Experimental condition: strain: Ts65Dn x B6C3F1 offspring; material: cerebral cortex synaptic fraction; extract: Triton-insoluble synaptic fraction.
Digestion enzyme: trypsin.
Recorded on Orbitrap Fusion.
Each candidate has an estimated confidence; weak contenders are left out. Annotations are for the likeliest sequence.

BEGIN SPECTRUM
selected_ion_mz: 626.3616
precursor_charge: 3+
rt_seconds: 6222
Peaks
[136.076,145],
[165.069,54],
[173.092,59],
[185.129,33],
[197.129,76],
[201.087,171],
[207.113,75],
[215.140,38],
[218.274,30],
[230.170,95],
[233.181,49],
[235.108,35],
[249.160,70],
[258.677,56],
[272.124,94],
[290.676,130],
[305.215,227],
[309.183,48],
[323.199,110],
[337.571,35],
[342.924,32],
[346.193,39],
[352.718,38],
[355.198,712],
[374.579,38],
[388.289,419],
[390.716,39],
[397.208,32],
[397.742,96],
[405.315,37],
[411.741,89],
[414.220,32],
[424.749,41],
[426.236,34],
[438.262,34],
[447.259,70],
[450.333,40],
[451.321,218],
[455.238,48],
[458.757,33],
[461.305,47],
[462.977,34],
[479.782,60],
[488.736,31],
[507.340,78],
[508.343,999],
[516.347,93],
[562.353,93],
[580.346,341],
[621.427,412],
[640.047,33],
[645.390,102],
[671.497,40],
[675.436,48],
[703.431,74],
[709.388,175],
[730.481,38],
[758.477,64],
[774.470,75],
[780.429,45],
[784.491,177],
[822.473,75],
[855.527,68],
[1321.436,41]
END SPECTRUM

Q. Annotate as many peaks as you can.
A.
- 508.343: y2
- 355.198: b3^2+
- 621.427: y3
- 580.346: b2
- 305.215: tag ion
- 451.321: y1
- 784.491: y4
- 709.388: b3
- 201.087: internal AE
- 136.076: Imm-Y
- 290.676: b2^2+
- 645.390: b3-CH4SO
- 272.124: internal AEA
- 516.347: b2-CH4SO
- 562.353: internal K(tmtpro)E
- 411.741: b4^2+
- 822.473: b4
- 207.113: internal AY-CO
- 447.259: b5^2+
- 855.527: y5
- 758.477: b4-CH4SO
- 173.092: internal AE-CO
- 675.436: internal K(tmtpro)EI
- 346.193: b3-H2O^2+
- 235.108: internal AY
- 185.129: internal IA

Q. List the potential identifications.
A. M(ox)K(tmtpro)EIAEAYLGK(tmtpro) [very high, 99%]

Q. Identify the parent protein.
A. Heat shock cognate 71 kDa protein (Hspa8, P63017), residues 127 to 137.

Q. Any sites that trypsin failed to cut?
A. 1 in total, after K2.

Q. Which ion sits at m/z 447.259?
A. Ion: b5^2+. m/z: 447.259. Corresponds to the first 5 residues (MKEIA), charge 2+.

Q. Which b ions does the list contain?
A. b2, b3, b4 and b5.